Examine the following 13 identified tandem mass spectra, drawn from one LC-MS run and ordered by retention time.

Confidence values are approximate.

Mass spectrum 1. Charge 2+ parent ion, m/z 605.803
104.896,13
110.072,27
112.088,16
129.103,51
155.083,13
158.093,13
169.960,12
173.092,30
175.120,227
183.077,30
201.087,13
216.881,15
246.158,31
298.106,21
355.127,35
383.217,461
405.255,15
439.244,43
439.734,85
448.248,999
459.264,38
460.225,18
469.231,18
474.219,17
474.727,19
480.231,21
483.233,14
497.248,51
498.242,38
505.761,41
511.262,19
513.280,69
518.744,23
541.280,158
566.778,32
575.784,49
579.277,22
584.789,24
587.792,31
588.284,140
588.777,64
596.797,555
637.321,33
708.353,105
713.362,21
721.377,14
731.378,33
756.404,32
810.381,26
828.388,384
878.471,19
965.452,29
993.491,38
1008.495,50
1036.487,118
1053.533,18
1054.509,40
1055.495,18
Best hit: EADGLARDHAR
Assignment confidence: 0.99
Ion assignments: H immonium at 110.072 | R-NH3 immonium at 112.088 | y1-NH3+ at 158.093 | a2+ at 173.092 | y1+ at 175.120 | b2-H2O+ at 183.077 | b2+ at 201.087 | y2+ at 246.158 | b3-H2O+ at 298.106 | b4-H2O+ at 355.127 | y3+ at 383.217 | y8-H2O++ at 439.244 | y8-NH3++ at 439.734 | y8++ at 448.248 | b9-H2O++ at 474.219 | y4-H2O+ at 480.231 | b9++ at 483.233 | y9-NH3++ at 497.248 | y4+ at 498.242 | y9++ at 505.761 | b10++ at 518.744 | y10++ at 541.280 | parent-H2O++ at 596.797 | y5-NH3+ at 637.321 | y6-NH3+ at 708.353 | b7+ at 713.362 | b8-H2O+ at 810.381 | b8+ at 828.388 | y8-NH3+ at 878.471 | b9+ at 965.452 | y9-NH3+ at 993.491 | a10+ at 1008.495 | b10+ at 1036.487

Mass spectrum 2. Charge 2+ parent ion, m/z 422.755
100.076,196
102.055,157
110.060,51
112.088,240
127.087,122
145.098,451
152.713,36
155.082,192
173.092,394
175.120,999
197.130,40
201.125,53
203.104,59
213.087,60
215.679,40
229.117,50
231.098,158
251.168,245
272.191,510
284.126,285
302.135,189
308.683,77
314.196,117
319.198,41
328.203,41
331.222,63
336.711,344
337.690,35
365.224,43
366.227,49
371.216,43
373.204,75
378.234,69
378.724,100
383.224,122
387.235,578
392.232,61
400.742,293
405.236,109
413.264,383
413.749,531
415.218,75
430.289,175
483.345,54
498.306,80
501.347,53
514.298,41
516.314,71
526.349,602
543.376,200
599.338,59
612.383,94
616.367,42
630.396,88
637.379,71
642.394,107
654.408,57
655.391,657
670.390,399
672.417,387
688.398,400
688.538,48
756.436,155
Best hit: ATEIVRR
Assignment confidence: 0.99
Ion assignments: E immonium at 102.055 | R-NH3 immonium at 112.088 | a2+ at 145.098 | b2-H2O+ at 155.082 | b2+ at 173.092 | y1+ at 175.120 | int. TE-CO at 203.104 | int. TE-H2O at 213.087 | int. TE at 231.098 | y4++ at 272.191 | b3-H2O+ at 284.126 | b3+ at 302.135 | y2-NH3+ at 314.196 | y5-NH3++ at 328.203 | y2+ at 331.222 | y5++ at 336.711 | y6-H2O++ at 378.234 | y6-NH3++ at 378.724 | y6++ at 387.235 | y3-NH3+ at 413.264 | parent-H2O++ at 413.749 | b4+ at 415.218 | y3+ at 430.289 | int. EIVR at 498.306 | y4-NH3+ at 526.349 | y4+ at 543.376 | a6+ at 642.394 | y5-H2O+ at 654.408 | y5-NH3+ at 655.391 | b6+ at 670.390 | y5+ at 672.417 | y6-NH3+ at 756.436

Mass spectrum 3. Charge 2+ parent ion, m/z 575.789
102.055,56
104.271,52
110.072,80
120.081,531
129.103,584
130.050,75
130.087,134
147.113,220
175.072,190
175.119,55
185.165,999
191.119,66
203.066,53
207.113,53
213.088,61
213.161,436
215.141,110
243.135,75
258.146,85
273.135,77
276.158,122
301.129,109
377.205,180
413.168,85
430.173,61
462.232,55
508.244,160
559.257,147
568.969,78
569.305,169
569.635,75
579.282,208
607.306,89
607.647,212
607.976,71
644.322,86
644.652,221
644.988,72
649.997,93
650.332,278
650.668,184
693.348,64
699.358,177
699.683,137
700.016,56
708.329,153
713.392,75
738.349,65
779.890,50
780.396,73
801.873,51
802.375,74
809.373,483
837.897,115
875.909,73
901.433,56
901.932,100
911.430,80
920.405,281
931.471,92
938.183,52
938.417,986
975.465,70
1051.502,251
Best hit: VLETEAMTEK
Assignment confidence: 0.99
Ion assignments: E immonium at 102.055 | y1-H2O+ at 129.103 | y1-NH3+ at 130.087 | y1+ at 147.113 | a2+ at 185.165 | b2+ at 213.161 | int. LE-CO at 215.141 | int. LE at 243.135 | y2-H2O+ at 258.146 | y2+ at 276.158 | y3+ at 377.205 | y4+ at 508.244 | y5+ at 579.282 | y6+ at 708.329 | y7+ at 809.373 | y8-H2O+ at 920.405 | y8+ at 938.417 | y9+ at 1051.502

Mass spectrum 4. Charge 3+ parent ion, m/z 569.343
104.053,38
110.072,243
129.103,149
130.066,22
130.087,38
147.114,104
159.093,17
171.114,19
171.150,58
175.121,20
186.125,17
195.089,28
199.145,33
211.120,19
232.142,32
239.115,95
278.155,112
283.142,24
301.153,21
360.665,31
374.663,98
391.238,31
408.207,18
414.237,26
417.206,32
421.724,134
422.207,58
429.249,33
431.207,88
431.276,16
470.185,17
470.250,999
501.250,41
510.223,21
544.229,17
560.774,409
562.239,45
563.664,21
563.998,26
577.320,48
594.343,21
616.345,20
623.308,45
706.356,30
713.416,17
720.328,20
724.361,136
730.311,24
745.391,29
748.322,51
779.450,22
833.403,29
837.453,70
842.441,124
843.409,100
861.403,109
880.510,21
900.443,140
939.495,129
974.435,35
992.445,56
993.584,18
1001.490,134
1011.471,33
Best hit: KGDTVLVLTGKYAGKR
Assignment confidence: 0.90
Ion assignments: y1+ at 175.121 | b2+ at 186.125 | b3-H2O+ at 283.142 | b3+ at 301.153 | y4+ at 431.276 | parent-NH3+++ at 563.664 | parent-NH3+++ iso1 at 563.998 | y5-NH3+ at 577.320 | y5+ at 594.343 | b7+ at 713.416 | y7+ at 779.450 | y8+ at 880.510 | y9+ at 993.584

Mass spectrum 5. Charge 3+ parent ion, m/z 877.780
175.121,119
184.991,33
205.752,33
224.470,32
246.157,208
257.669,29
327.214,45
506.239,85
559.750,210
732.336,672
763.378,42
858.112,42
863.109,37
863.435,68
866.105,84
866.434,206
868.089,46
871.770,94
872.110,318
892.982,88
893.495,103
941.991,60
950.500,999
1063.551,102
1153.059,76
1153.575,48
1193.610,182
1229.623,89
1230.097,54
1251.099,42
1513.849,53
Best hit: GLRTKVNALIGTSSDRDDPEMEAR
Assignment confidence: 0.90
Ion assignments: y1+ at 175.121 | y2+ at 246.157 | b3+ at 327.214 | y4+ at 506.239 | y9++ at 559.750 | y6+ at 732.336 | parent-H2O+++ at 871.770 | parent-NH3+++ at 872.110 | b17++ at 892.982 | b18-NH3++ at 941.991 | b18++ at 950.500 | b20++ at 1063.551 | y21++ at 1153.059 | b15+ at 1513.849

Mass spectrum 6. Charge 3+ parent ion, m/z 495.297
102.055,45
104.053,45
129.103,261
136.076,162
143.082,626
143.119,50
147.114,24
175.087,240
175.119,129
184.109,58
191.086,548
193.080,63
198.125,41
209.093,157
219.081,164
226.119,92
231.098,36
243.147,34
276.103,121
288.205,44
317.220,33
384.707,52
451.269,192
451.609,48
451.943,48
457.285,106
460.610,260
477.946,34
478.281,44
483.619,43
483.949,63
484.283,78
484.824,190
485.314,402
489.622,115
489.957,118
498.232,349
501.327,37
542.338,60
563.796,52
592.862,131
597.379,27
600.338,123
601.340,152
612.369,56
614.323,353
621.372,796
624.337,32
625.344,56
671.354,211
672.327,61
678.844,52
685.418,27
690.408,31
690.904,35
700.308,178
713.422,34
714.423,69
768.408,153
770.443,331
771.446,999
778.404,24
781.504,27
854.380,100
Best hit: NKGTDGLALIGIRR
Assignment confidence: 0.99
Ion assignments: y1+ at 175.119 | b2-NH3+ at 226.119 | b2+ at 243.147 | y13+++ at 457.285 | y9++ at 484.824 | parent-NH3+++ at 489.622 | parent-NH3+++ iso1 at 489.957 | b5-H2O+ at 498.232 | y4+ at 501.327 | y10++ at 542.338 | y11++ at 592.862 | y12-H2O++ at 612.369 | y12++ at 621.372 | y13++ at 685.418 | y7-NH3+ at 781.504

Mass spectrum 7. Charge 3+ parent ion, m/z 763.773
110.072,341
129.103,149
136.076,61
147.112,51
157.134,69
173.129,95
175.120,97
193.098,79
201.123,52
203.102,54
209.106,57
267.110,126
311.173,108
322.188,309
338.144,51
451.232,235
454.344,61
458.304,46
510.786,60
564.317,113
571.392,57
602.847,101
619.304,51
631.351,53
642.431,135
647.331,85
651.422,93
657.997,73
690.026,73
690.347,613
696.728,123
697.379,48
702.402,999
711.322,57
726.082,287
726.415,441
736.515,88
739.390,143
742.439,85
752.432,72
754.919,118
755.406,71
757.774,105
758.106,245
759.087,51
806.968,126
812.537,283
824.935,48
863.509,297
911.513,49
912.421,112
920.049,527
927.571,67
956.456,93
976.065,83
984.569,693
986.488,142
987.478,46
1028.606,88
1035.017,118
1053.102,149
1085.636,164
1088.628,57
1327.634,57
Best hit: IAHEIIERNKGTDGLALIGIR
Assignment confidence: 0.99
Ion assignments: H immonium at 110.072 | a2+ at 157.134 | y1+ at 175.120 | int. AH at 209.106 | int. HE at 267.110 | b3+ at 322.188 | b4+ at 451.232 | y4+ at 458.304 | b5+ at 564.317 | y5+ at 571.392 | b10++ at 602.847 | b11++ at 631.351 | y6+ at 642.431 | y19+++ at 702.402 | y20+++ at 726.082 | y20+++ iso1 at 726.415 | b13++ at 739.390 | y14++ at 742.439 | parent-H2O+++ at 757.774 | parent-NH3+++ at 758.106 | y15++ at 806.968 | y8+ at 812.537 | y16++ at 863.509 | y17++ at 920.049 | y9+ at 927.571 | y18-NH3++ at 976.065 | y18++ at 984.569 | y10+ at 1028.606 | y19++ at 1053.102 | y11+ at 1085.636 | y20++ at 1088.628

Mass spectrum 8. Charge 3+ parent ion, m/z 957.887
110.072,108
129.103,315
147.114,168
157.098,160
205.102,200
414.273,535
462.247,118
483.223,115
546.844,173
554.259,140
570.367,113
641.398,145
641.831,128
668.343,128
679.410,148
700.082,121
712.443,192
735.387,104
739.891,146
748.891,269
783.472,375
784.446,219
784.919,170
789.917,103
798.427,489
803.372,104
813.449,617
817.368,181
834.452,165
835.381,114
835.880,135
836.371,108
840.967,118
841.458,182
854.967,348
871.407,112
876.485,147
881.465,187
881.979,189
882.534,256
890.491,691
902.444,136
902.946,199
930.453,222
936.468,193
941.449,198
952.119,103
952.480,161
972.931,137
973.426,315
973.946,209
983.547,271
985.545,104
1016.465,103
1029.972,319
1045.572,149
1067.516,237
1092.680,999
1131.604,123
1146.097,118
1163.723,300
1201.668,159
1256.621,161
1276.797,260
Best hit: VDKHSTGGVGDKTTLVLAPLVAAAGVPVAK
Assignment confidence: 0.90
Ion assignments: H immonium at 110.072 | y1-H2O+ at 129.103 | y1+ at 147.114 | int. GV at 157.098 | y4+ at 414.273 | b4-H2O+ at 462.247 | y12++ at 546.844 | y6+ at 570.367 | y7+ at 641.398 | b13++ at 641.831 | b6+ at 668.343 | y8+ at 712.443 | b15-H2O++ at 739.891 | b15++ at 748.891 | y9+ at 783.472 | b16-NH3++ at 789.917 | b16++ at 798.427 | b17++ at 854.967 | b9+ at 881.465 | b18-NH3++ at 881.979 | y10+ at 882.534 | b18++ at 890.491 | y12+ at 1092.680 | y13+ at 1163.723 | y14+ at 1276.797

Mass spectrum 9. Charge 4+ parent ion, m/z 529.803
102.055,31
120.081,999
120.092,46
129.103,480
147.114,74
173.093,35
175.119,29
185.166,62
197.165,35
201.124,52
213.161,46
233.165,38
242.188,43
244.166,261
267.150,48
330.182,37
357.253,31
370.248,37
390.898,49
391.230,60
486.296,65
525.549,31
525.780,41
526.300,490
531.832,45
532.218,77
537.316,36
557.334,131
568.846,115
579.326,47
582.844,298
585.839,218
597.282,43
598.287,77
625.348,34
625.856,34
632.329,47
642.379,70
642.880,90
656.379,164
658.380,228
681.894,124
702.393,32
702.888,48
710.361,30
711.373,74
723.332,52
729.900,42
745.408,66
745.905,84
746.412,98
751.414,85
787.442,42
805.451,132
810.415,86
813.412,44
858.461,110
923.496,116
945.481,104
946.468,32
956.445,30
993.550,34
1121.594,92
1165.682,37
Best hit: KIGALARPEDIFFTAELPK
Assignment confidence: 0.99
Ion assignments: E immonium at 102.055 | F immonium at 120.081 | y1-H2O+ at 129.103 | y1+ at 147.114 | int. TA at 173.093 | b5-H2O++ at 233.165 | b2+ at 242.188 | y2+ at 244.166 | y3+ at 357.253 | b4+ at 370.248 | y4+ at 486.296 | parent-NH3++++ at 525.549 | b10++ at 526.300 | y5+ at 557.334 | b11++ at 582.844 | b12++ at 656.379 | y6+ at 658.380 | y7-H2O+ at 787.442 | y7+ at 805.451

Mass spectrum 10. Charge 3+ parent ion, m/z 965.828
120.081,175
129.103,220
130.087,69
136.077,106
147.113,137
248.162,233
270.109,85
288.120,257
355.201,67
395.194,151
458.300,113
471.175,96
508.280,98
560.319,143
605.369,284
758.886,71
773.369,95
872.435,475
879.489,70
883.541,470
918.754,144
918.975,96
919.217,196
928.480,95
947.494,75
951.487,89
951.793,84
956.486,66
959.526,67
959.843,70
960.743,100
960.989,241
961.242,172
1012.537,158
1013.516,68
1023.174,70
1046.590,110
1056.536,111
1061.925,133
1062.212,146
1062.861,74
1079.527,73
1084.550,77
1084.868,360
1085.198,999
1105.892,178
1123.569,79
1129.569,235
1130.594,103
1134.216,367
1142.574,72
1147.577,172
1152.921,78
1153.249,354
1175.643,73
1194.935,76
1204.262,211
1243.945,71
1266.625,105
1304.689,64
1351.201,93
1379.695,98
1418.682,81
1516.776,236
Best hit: FHPVEYVPPAELPDEEYPLILNTGR
Assignment confidence: 0.90
Ion assignments: F immonium at 120.081 | Y immonium at 136.077 | int. PPAE at 395.194 | int. PDEE at 471.175 | int. PPAEL at 508.280 | y5+ at 560.319 | y13++ at 758.886 | b6+ at 773.369 | b7+ at 872.435 | y8+ at 883.541 | b8-H2O+ at 951.487 | parent-H2O+++ at 959.843 | y18++ at 1012.537 | y9+ at 1046.590 | y10+ at 1175.643 | b11+ at 1266.625 | y11+ at 1304.689 | b12+ at 1379.695 | y13+ at 1516.776

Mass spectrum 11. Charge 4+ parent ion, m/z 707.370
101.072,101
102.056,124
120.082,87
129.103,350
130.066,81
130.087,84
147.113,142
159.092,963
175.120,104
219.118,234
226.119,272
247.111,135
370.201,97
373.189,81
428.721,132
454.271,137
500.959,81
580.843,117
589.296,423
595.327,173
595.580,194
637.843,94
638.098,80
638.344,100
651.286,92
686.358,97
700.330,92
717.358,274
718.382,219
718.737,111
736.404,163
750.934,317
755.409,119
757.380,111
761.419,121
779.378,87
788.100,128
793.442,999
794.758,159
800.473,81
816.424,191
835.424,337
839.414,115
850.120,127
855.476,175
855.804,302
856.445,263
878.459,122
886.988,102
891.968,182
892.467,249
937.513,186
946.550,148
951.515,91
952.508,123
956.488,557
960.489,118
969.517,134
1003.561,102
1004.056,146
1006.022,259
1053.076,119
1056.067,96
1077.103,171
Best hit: GPAMTREEAVRSVEVGIEVVQGEIDR
Assignment confidence: 0.90
Ion assignments: Q immonium at 101.072 | E immonium at 102.056 | y1+ at 175.120 | b3+ at 226.119 | y5+ at 589.296 | y6-NH3+ at 700.330 | y6+ at 717.358 | b14++ at 757.380 | y7+ at 816.424 | b16++ at 835.424 | b17++ at 891.968 | b17++ iso1 at 892.467 | b18++ at 956.488 | y18-NH3++ at 969.517 | b19++ at 1006.022

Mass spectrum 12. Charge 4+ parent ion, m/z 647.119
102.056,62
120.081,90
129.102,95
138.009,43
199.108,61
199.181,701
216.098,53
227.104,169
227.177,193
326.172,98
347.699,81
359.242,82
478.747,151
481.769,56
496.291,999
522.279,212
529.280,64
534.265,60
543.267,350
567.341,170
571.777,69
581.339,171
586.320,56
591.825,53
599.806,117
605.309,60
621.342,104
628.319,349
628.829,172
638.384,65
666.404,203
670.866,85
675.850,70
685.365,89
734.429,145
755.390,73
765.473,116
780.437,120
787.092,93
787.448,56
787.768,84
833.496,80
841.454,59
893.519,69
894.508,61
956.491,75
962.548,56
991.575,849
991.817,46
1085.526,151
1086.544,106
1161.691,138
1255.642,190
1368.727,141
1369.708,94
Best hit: LIPERIPTFDELGLPEVVAHLAR
Assignment confidence: 0.90
Ion assignments: E immonium at 102.056 | F immonium at 120.081 | int. PT at 199.108 | a2+ at 199.181 | int. PE at 227.104 | b2+ at 227.177 | int. PEV at 326.172 | y3+ at 359.242 | y4+ at 496.291 | y5+ at 567.341 | y11++ at 581.339 | b10++ at 591.825 | y6+ at 666.404 | y7+ at 765.473 | y21+++ at 787.092 | y8+ at 894.508 | y9+ at 991.575 | y11+ at 1161.691

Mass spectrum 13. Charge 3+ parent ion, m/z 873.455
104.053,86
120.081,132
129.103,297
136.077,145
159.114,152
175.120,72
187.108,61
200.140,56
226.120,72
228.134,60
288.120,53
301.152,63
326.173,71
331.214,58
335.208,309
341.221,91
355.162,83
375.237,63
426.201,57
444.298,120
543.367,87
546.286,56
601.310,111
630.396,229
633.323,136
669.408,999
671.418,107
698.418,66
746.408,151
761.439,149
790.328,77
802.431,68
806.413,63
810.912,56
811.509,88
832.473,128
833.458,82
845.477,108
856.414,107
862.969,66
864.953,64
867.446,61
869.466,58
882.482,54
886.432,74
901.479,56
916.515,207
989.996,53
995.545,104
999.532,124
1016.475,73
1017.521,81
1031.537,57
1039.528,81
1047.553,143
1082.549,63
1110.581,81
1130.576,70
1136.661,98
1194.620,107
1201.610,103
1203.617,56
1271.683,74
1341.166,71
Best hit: MKQVGNVEIPQEAFMAVLSIEER
Assignment confidence: 0.90
Ion assignments: M immonium at 104.053 | F immonium at 120.081 | y1+ at 175.120 | int. PQE at 355.162 | int. PQEA at 426.201 | y4+ at 546.286 | y5+ at 633.323 | y6+ at 746.408 | y7+ at 845.477 | parent-H2O+++ at 867.446 | y8+ at 916.515 | b9+ at 999.532 | y9+ at 1047.553 | y10+ at 1194.620

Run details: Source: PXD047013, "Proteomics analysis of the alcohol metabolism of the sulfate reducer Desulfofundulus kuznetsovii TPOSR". Organism of origin: Desulfofundulus sp. TPOSR. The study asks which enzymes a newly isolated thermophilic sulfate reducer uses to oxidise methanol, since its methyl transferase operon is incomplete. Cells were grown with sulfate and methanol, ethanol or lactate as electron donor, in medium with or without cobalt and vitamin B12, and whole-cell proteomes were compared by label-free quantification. Sample details: strain: TPOSR (DSM 110707); genome: GCF_011393055.1; material: cells; treatment: lactate (20 mM) as electron donor; time: mid-exponential phase. Proteins were subjected to digestion with trypsin. Spectra from Orbitrap Exploris 480, fragmentation method HCD.